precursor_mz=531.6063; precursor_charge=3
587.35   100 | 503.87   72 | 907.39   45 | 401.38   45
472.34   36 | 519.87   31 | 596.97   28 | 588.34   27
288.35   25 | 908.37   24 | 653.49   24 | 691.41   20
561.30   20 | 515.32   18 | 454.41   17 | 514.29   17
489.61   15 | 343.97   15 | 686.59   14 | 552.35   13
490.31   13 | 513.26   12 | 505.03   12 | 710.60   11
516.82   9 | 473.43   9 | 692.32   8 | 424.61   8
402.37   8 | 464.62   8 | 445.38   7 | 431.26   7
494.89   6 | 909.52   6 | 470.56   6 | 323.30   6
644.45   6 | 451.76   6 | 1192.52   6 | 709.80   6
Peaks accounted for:
ion	m/z
y2	288.35
y6(2+)	343.97
y3	401.38
y3 13C	402.37
b8-H2O(2+)	445.38
y8(2+)	451.76
b8(2+) or y4-H2O	454.41
y4	472.34
y4 13C	473.43
b9-H2O(2+)	494.89
b9(2+)	503.87
b10-H2O(2+)	552.35
b10(2+)	561.30
y5	587.35
y5 13C	588.34
b11(2+)	596.97
b12-H2O(2+)	644.45
b12(2+)	653.49
y6	686.59
b6	691.41
b6 13C	692.32
b13(2+)	709.80
b8	907.39
b8 13C	908.37
b11	1192.52
Assignment: LPM[Oxidation]FGETDVDAILR - high, 99%
Modifications: oxidation on M3
Chemical formula: C70H113N17O23S
Calculated mass: 1591.7916 Da
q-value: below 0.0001
Precursor neutral mass: 1591.797 Da
Order taken from the database: L1-E6, T7-D8

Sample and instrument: The study covers Bathymodiolus thermophilus and Bathymodiolus azoricus. Recorded for this sample: material: gill tissue. The peptides come from proteins digested with trypsin. The fragment scans are low resolution (about ±0.5 m/z).